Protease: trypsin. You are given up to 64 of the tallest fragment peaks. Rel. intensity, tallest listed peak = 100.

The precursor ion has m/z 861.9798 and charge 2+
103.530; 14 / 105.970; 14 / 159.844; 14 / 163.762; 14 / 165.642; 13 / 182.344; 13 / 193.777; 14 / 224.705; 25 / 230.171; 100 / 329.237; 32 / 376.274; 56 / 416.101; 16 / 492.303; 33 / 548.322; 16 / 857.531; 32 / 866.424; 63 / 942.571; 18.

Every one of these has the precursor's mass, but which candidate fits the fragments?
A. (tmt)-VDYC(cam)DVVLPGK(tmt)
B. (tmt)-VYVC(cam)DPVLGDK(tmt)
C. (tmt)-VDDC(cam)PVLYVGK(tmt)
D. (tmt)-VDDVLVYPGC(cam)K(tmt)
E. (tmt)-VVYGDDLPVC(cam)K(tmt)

The answer is B. Series b and y, matched ions: 2 for A, 6 for B, 2 for C, 2 for D and 2 for E.

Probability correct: 99%
Fragment ions: 230.171 (tag ion), 329.237 (b1), 376.274 (y1), 492.303 (b2), 548.322 (y3), 857.531 (y6), 866.424 (b5)